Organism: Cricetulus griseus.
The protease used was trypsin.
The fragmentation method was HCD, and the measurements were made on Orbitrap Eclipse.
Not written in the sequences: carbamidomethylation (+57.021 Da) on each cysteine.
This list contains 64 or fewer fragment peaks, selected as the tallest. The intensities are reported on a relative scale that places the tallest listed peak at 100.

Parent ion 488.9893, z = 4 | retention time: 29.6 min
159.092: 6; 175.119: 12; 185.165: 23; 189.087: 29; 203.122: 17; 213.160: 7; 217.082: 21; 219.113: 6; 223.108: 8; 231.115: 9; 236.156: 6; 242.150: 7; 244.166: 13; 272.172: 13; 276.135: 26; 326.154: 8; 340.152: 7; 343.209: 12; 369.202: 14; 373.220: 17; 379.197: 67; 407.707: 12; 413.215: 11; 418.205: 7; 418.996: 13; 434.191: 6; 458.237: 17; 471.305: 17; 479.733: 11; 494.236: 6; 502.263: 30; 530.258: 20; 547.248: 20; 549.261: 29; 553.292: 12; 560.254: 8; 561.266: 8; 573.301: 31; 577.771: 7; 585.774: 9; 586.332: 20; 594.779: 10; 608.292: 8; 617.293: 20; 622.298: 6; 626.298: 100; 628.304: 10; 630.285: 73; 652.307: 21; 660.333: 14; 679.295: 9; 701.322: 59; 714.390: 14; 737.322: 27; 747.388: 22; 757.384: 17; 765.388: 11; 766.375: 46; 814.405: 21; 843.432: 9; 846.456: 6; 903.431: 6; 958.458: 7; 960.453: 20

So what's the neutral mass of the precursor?
In daltons, 1951.928, from (m/z − 1.00728) × 4.

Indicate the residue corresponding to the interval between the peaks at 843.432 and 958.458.
Measured gap 115.026 versus residue mass 115.027: a match to aspartate (D).

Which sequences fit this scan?
ASLHQDLETDEQDARPK
Estimated probability: 0.99

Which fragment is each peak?
244.166 y2+, 471.305 y4+, 236.156 y4++, 586.332 y5+, 714.390 y6+, 843.432 y7+, 958.458 y8+, 479.733 y8++, 530.258 y9++, 594.779 y10++, 561.266 y14+++, 652.307 b6+, 765.388 b7+, 413.215 y7-H2O++, 585.774 y10-H2O++, 547.248 b10-NH3++
Apparently also in the isolation window: DTPGHGSGWAETPR [z=3] - 175.119 y1+, 217.082 b2+, 272.172 y2+, 373.220 y3+, 502.263 y4+, 573.301 y5+, 903.431 y8+, 960.453 y9+